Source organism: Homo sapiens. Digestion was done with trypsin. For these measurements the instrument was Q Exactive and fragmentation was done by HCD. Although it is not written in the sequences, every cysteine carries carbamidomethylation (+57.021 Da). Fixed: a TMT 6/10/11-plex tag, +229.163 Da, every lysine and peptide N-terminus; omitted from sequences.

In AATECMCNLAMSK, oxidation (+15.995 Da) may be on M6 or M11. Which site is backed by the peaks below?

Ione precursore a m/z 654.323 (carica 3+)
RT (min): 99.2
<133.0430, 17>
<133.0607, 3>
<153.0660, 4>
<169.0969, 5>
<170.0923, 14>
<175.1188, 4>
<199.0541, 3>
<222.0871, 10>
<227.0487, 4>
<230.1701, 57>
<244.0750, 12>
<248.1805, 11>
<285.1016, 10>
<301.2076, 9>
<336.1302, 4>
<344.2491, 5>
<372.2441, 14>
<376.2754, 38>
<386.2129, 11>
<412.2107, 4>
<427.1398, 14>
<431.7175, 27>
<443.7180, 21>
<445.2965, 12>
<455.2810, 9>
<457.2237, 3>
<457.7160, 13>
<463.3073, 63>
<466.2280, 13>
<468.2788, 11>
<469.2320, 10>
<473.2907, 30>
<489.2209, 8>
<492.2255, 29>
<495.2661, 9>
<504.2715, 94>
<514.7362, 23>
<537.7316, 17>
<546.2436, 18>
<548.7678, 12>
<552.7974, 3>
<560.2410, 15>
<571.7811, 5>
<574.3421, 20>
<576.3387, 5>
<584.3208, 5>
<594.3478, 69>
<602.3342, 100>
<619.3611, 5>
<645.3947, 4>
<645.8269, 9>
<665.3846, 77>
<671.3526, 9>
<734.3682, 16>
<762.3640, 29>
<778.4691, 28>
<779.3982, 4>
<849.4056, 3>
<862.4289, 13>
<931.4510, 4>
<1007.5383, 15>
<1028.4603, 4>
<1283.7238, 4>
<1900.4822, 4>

M6 bears the modification, and the peptide is AATECM(+15.99)CNLAMSK. The assignment to M6 agrees with y(3) at 594.3478, y(4) at 665.3846 and y(5) at 778.4691, while the assignment to M11 does not.

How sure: 90%
Peak assignments: 602.33 b(4), 665.38 y(4), 594.35 y(3), 463.31 y(2), 230.17 whole tag, 376.28 y(1), 473.29 b(3), 762.36 b(5), 778.47 y(5), 574.34 a(4), 133.04 imm(C(cam)), 734.37 a(5), 372.24 b(2), 445.30 a(3), 301.21 b(1), 455.28 b(3)-H2O, 584.32 b(4)-H2O, 576.34 y(3)-H2O, 344.25 a(2)